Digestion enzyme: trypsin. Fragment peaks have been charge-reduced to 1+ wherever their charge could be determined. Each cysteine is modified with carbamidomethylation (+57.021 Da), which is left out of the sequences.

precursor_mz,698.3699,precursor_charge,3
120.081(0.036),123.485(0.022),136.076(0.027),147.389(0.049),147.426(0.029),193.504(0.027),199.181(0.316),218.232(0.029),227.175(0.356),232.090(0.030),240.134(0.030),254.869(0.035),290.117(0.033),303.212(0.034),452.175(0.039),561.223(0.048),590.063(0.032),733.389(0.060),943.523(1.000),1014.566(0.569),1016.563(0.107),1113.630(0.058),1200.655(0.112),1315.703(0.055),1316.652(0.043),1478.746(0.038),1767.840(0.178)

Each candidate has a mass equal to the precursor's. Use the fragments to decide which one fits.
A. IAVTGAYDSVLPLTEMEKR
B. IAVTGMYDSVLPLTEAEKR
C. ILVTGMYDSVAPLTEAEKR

C, namely ILVTGMYDSVAPLTEAEKR.

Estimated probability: 99%
Fragment assignments: 303.21: y2, 733.39: y6, 943.52: y8, 1014.57: y9, 1113.63: y10, 1200.66: y11, 1315.70: y12, 1478.75: y13, 1767.84: y16, 227.18: b2, 199.18: a2, 290.12: int. TGM, 136.08: Imm-Y